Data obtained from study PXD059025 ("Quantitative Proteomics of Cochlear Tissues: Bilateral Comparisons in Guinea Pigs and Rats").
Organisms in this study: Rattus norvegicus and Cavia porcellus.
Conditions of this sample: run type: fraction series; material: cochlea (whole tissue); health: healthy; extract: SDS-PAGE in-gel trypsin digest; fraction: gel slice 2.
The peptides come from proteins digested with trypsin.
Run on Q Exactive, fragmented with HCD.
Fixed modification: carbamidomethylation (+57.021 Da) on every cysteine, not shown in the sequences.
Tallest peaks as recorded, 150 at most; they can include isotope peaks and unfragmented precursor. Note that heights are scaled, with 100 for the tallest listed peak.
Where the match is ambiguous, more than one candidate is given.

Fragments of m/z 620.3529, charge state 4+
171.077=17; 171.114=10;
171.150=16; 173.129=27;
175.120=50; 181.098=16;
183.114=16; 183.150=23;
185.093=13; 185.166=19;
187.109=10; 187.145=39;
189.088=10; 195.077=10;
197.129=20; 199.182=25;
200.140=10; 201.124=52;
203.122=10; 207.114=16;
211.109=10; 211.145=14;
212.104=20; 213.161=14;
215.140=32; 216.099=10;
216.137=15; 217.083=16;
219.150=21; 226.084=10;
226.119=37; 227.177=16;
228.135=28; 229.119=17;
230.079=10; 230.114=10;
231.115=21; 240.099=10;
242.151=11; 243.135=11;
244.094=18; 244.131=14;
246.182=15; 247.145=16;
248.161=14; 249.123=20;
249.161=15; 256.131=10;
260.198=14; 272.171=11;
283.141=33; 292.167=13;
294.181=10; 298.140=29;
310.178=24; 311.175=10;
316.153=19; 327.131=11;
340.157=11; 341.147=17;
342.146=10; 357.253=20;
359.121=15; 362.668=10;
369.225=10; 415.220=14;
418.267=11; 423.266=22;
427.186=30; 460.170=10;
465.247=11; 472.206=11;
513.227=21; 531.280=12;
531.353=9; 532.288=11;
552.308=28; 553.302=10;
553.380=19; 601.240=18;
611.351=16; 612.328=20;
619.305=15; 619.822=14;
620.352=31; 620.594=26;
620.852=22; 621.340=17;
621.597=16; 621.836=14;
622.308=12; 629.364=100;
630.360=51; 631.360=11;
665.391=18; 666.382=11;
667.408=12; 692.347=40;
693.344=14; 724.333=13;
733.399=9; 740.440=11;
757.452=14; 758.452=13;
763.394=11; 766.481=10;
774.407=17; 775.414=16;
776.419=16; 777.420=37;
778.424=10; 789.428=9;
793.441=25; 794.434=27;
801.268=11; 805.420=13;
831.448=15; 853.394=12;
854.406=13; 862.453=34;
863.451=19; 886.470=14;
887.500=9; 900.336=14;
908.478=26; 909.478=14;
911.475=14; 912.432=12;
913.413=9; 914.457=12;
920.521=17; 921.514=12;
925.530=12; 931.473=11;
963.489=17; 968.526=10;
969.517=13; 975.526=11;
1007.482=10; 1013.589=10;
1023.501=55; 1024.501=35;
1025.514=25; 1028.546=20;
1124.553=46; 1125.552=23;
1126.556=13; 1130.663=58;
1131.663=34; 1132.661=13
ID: SKDSLVFVQTDKPIYKPGQTVK, probability 0.90
Mods: none
Molecular formula: C113H184N28O34
Precursor error: +11.9 ppm
Precursor neutral mass: 2477.382 Da
Order not fixed by the main ion series: S1-K2, D3-L5, V6-F7, V8-T10, D11-K12, P13-I14, P17-T20, V21-K22
Peak identities:
- 246.182: y2
- 629.364: y6
- 757.452: y7
- 920.521: y8
- 1130.663: y10
- 216.137: b2
- 531.280: b5
- 777.420: b7
- 553.302: b10^2
- 611.351: y6-H2O
- 740.440: y7-NH3
- 793.441: y14-NH3^2
- 620.352: prec^4
- 758.452: y7 isotope
- 778.424: b7 isotope
- 1131.663: y10 isotope
- 1132.661: y10 2nd isotope